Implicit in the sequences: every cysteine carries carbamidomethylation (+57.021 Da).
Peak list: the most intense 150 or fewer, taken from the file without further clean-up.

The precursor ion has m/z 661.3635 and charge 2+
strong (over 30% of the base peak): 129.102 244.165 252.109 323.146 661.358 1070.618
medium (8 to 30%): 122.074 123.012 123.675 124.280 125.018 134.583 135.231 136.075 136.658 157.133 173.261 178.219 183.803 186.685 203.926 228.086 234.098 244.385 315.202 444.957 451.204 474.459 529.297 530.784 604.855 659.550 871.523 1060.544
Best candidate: GGHAQVTDLKAPK, probability 0.90
PTMs: none
Calculated monoisotopic mass: 1320.7150 Da
Error: -1.9 ppm
Explained intensity: 51%
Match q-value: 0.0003
Protein: Ferritin (Fjoh_0866, A5FLM1)
Measured neutral mass: 1320.712 Da
Order taken from the database: G1-H3, V6-K10, P12-K13
Identified fragments:
129.10 → y1-H2O
234.10 → b3-H2O
244.17 → y2
252.11 → b3
315.20 → y3
323.15 → b4
451.20 → b5
530.78 → b11-H2O²⁺
871.52 → y8
1060.54 → b11-H2O
1070.62 → y10

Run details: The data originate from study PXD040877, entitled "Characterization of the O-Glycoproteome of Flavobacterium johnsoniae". The sample analysed here came from Flavobacterium johnsoniae UW101. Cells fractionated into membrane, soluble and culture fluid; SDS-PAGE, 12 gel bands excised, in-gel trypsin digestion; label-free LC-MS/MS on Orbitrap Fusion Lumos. Experimental condition: strain: UW101; extract: SDS-PAGE gel bands, trypsin digest. The digesting enzyme was trypsin. The mass spectrometer used for acquisition was Orbitrap Fusion Lumos.